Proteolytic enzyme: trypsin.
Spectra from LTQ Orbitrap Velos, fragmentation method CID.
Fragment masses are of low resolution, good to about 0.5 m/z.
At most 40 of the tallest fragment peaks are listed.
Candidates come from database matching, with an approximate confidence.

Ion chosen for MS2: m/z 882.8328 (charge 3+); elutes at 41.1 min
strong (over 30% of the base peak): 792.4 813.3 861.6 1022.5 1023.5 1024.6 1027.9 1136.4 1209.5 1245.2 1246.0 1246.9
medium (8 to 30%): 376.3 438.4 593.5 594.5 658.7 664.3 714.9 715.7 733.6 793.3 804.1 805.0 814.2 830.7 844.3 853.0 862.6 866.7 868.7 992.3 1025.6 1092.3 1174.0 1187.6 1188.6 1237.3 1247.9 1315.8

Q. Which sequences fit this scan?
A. (+229.16)-AYEAQTEPVLQYYQK(+229.16)K(+229.16) (very strong)

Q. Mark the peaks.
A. [(376.3, "y1 +K(+229.16)"), (733.6, "y2 +K(+229.16)"), (861.6, "y3 +Q"), (1024.6, "y4 +Y"), (1187.6, "y5 +Y"), (1315.8, "y6 +Q"), (714.9, "y7^2 +L"), (813.3, "y9^2 +PV"), (992.3, "y12^2 +QTE"), (1027.9, "y13^2 +A"), (1092.3, "y14^2 +E"), (1174.0, "y15^2 +Y"), (664.3, "b4"), (792.4, "b5 +Q"), (1022.5, "b7 +TE"), (1136.4, "b15^2"), (868.7, "y10-H2O^2"), (793.3, "b5 M+1"), (862.6, "y3 M+1"), (1023.5, "b7 M+1"), (1025.6, "y4 M+1")]

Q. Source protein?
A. GTP:AMP phosphotransferase AK3, mitochondrial (Ak3, Q9WTP7), residues 175 to 190.

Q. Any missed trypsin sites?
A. 1 missed: after K15.